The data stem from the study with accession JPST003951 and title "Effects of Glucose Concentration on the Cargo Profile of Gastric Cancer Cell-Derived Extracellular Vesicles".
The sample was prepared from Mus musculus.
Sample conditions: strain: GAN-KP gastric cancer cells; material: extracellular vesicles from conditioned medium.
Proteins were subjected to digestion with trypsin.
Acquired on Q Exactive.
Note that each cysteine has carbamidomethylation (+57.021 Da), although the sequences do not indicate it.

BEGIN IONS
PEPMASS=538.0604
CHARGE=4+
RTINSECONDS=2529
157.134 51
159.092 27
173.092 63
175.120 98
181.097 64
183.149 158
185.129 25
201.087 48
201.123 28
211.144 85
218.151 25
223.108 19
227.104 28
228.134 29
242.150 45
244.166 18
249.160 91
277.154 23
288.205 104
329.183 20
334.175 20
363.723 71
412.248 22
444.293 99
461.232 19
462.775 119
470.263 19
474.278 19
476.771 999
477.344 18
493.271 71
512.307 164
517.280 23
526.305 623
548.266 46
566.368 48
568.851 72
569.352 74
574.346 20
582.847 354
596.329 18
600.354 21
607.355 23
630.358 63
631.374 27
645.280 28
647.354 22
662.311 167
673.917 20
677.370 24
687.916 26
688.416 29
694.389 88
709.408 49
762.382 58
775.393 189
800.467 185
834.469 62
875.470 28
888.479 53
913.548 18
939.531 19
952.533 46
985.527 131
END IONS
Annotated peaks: {"218.151": "y2", "461.232": "y4", "548.266": "y5", "662.311": "y6", "775.393": "y7", "888.479": "y8", "985.527": "y9", "493.271": "y9(2+)", "363.723": "b6(2+)", "412.248": "b7(2+)", "952.533": "b8", "476.771": "b8(2+)", "526.305": "b9(2+)", "582.847": "b10(2+)", "631.374": "b11(2+)", "687.916": "b12(2+)", "201.123": "y2-NH3", "329.183": "y3-H2O", "645.280": "y6-NH3", "596.329": "b5-NH3", "709.408": "b6-NH3", "173.092": "internal EA-CO", "183.149": "internal LP-CO", "201.087": "internal EA", "211.144": "internal LP", "227.104": "internal PE", "228.134": "internal LN", "688.416": "b12(2+) 13C"}
Best hit: RRVNSLPEVLPILNSNEAK
Reliability: secure
Modifications: none
Elemental formula: C93H161N29O29
Calculated mass: 2148.2015 Da
Mass error: +5.1 ppm
Share of listed intensity explained: 65%
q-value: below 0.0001